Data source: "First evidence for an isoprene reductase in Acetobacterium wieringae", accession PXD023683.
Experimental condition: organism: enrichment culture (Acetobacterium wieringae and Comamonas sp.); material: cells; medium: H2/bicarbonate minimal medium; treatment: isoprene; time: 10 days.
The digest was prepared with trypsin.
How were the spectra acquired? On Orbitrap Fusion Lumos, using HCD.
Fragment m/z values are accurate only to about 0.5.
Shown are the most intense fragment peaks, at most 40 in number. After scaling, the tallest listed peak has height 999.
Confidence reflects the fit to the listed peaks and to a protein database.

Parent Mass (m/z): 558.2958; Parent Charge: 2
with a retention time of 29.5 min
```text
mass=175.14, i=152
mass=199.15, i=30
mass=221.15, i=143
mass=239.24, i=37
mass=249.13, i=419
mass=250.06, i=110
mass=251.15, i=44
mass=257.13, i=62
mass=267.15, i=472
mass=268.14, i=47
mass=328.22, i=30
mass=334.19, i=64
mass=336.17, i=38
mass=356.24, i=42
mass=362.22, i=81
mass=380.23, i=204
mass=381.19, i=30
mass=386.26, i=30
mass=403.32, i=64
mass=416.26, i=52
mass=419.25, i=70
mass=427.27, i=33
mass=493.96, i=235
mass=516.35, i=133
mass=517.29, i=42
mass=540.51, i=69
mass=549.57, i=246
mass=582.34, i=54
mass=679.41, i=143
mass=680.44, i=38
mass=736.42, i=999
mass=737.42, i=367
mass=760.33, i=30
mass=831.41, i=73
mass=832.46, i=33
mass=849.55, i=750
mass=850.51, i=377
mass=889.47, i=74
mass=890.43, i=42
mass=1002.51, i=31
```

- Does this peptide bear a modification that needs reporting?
  Negative.

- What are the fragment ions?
  175.14 is y1, 239.24 is a2, 249.13 is b2-H2O, 267.15 is b2, 362.22 is b3-H2O, 380.23 is b3, 381.19 is b3 isotope, 386.26 is y3-NH3, 403.32 is y3, 416.26 is y7-H2O++, 419.25 is b4-H2O, 493.96 is y8++, 516.35 is y4, 517.29 is y4 isotope, 549.57 is precursor-H2O++, 582.34 is b5-H2O, 679.41 is y5, 680.44 is y5 isotope, 736.42 is y6, 737.42 is y6 isotope, 831.41 is y7-H2O, 849.55 is y7, 850.51 is y7 isotope

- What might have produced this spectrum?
  EHIGYIIDR
Certainty: confident

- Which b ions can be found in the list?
  b2 and b3.

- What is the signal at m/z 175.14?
  m/z 175.14 = y1; the last residue (R), charge 1+.

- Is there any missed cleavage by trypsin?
  None were missed.